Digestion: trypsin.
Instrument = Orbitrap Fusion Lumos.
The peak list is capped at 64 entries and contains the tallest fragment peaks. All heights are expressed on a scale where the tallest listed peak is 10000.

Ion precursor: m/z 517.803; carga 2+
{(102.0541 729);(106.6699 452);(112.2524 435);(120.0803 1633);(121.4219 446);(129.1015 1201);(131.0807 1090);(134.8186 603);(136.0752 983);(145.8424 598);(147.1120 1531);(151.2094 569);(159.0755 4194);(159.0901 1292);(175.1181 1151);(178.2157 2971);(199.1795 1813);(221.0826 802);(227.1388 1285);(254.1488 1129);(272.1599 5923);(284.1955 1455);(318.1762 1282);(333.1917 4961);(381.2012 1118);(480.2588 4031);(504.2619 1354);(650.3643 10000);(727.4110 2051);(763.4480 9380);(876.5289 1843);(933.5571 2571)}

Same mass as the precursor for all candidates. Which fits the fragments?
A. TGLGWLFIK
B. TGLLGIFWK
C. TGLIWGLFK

Which one? B, TGLLGIFWK. Matches among the b and y ions: 6 for A, 9 for B and 7 for C.

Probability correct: 99%
Marked peaks: 120.0803: F immonium; 129.1015: y1-H2O; 131.0807: a2; 147.1120: y1; 159.0755: b2; 159.0901: W immonium; 254.1488: b3-H2O; 272.1599: b3; 284.1955: GLL internal; 333.1917: y2; 480.2588: y3; 504.2619: GIFW internal; 650.3643: y5; 763.4480: y6; 876.5289: y7; 933.5571: y8